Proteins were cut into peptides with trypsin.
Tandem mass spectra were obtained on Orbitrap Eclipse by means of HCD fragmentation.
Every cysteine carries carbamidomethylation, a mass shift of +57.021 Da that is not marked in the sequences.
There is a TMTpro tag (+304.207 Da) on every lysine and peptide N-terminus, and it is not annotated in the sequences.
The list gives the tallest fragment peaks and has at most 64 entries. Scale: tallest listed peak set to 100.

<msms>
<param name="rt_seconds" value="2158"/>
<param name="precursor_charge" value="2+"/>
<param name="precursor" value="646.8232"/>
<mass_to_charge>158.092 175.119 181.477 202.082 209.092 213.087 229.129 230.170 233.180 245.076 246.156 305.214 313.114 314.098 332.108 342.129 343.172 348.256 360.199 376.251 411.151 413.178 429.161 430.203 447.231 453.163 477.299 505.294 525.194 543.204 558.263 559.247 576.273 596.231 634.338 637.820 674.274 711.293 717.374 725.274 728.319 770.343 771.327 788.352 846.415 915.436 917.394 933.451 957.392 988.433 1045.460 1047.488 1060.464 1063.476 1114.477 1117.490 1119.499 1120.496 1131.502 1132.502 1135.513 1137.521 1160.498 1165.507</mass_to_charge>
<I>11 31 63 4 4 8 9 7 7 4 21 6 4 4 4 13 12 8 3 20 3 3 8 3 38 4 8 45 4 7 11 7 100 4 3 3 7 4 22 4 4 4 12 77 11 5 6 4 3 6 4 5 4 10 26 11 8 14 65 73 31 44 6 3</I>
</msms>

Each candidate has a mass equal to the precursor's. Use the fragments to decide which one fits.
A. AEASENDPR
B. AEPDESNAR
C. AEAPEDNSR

Answer: B (AEPDESNAR). Looking at matched b and y ions, we get 5 for A, 13 for B and 5 for C.

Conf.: 99%
Annotated peaks: 175.119 -> y1, 246.156 -> y2, 360.199 -> y3, 447.231 -> y4, 576.273 -> y5, 788.352 -> y7, 917.394 -> y8, 376.251 -> b1, 505.294 -> b2, 717.374 -> b4, 846.415 -> b5, 933.451 -> b6, 1047.488 -> b7, 158.092 -> y1-NH3, 229.129 -> y2-NH3, 343.172 -> y3-NH3, 430.203 -> y4-NH3, 558.263 -> y5-H2O, 559.247 -> y5-NH3, 674.274 -> y6-NH3, 770.343 -> y7-H2O, 771.327 -> y7-NH3, 915.436 -> b6-H2O, 348.256 -> a1, 477.299 -> a2, 637.820 -> p-H2O++, 202.082 -> int SN, 213.087 -> int PD, 245.076 -> int DE, 314.098 -> int DES-H2O, 332.108 -> int DES, 342.129 -> int EPD, 429.161 -> int PDES, 543.204 -> int PDESN, 305.214 -> intact tag